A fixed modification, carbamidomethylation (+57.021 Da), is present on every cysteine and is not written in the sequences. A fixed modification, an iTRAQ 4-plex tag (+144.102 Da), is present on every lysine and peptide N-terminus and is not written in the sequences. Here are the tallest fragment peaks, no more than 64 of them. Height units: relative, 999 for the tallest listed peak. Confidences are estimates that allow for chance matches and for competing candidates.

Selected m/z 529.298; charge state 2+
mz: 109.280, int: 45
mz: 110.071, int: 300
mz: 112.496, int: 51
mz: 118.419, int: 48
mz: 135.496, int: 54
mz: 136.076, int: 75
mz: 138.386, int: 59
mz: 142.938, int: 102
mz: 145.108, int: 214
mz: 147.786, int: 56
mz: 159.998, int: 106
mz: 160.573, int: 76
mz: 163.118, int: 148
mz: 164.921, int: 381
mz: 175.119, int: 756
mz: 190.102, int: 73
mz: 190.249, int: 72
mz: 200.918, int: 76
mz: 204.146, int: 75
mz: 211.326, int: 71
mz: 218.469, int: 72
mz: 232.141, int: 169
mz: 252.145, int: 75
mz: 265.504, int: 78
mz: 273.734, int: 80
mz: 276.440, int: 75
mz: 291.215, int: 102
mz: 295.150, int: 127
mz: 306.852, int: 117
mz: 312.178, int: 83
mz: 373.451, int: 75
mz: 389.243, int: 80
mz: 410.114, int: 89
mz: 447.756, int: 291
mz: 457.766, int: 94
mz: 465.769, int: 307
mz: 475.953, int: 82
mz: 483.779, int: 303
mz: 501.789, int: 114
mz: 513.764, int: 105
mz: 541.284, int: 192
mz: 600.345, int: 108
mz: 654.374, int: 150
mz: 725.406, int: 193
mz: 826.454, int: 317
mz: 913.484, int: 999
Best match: STALTQHR
Estimated confidence: 99%
Formula: C41[13C]3H76N15[15N]O14
Calculated mass: 1056.5798 Da
Intensity explained: 37%
Backbone bonds with an ion: 6 of 7
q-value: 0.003
Taxon: Mus musculus
Order not shown by the fragments: T5-Q6
Annotated peaks: 110.07: imm(H), 145.11: tag ion, 175.12: y1, 204.15: a1, 232.14: b1, 295.15: y2-NH3, 312.18: y2, 541.28: y4, 600.35: b5-H2O, 654.37: y5, 725.41: y6, 826.45: y7

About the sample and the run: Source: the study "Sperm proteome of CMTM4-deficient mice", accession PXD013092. Species sampled: Mus musculus. Sample details: material: sperm; itraq mix: Cmtm4 knockout and wild type. Cleaved with trypsin. The instrument in this experiment was Q Exactive.